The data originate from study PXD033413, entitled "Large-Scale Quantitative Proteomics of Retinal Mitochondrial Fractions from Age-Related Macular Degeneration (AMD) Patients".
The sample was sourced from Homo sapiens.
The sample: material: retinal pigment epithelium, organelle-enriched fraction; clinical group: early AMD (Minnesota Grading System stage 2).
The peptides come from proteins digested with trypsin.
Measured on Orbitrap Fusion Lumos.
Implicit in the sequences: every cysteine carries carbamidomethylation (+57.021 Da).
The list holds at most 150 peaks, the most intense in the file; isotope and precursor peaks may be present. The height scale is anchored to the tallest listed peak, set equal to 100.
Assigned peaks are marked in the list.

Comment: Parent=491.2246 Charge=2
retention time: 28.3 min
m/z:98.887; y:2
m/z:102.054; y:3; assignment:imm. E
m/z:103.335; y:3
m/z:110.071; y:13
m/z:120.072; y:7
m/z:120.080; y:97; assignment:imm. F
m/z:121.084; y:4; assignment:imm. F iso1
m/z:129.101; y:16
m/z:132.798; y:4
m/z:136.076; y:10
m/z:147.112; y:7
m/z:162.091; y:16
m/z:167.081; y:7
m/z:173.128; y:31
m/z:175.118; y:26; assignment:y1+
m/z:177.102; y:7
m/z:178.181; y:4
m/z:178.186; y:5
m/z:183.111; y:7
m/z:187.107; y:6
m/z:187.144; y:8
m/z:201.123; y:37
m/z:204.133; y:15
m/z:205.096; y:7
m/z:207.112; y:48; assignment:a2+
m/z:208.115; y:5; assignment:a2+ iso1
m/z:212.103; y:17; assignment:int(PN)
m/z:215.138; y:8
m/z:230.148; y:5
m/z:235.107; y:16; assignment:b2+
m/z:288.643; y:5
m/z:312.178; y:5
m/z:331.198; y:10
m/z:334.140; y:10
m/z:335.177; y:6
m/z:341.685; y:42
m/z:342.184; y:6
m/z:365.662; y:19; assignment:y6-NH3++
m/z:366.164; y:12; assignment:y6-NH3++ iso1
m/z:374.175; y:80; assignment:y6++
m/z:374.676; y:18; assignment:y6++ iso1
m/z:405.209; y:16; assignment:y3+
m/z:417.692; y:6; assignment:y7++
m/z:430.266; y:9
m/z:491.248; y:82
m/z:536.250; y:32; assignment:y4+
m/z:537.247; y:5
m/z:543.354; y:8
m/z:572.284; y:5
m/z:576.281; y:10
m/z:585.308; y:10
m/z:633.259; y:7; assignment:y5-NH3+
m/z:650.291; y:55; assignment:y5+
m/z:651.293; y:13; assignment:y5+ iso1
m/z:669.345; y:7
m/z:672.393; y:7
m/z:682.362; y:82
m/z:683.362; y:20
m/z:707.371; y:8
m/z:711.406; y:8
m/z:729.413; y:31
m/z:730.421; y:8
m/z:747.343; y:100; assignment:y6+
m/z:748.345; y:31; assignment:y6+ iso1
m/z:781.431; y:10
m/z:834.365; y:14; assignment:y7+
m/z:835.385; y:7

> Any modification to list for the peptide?
No modification to report.

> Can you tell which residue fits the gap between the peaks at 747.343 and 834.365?
The gap amounts to 87.022; the matching residue is serine (S) at residue mass 87.032.

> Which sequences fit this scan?
FSPNMTER - 0.99